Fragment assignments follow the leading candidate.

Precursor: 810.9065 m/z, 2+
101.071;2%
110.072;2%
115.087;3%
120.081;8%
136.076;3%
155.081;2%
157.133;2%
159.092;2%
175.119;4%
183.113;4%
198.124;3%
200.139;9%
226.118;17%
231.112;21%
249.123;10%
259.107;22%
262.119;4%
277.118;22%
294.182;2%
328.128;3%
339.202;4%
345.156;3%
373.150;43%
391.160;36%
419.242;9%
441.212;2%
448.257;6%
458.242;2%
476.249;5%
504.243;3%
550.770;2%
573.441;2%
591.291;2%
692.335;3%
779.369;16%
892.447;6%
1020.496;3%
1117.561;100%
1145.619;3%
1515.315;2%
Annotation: 175.119 y1 +R, 419.242 y3 +ML, 591.291 y5 +GD, 692.335 y6 +T, 779.369 y7 +S, 892.447 y8 +I, 1117.561 y10 +PQ, 277.118 b2 +EF, 391.160 b3 +N, 504.243 b4 +I, 550.770 y10-NH3++, 259.107 b2-H2O, 373.150 b3-H2O, 249.123 a2, 476.249 a4, 198.124 internal-PQ-CO, 226.118 internal-PQ, 262.119 internal-FN, 339.202 internal-IPQ, 101.071 imm(Q), 120.081 imm(F)
Sequence: EFNIPQISTGDMLR
ID confidence: 99%
Competing matches: -
PTMs: none
Chemical formula: C70H113N19O23S
Theoretical neutral mass: 1619.7977 Da
Error: +0.4 ppm
Intensity explained: 81%
Cleavages seen: 9 of 13
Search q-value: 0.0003
Observed mass: 1619.798 Da

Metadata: Digestion of the proteins employed trypsin. The peptides were measured on Q Exactive. Where isotope peaks gave a fragment's charge, it was converted to its singly charged m/z.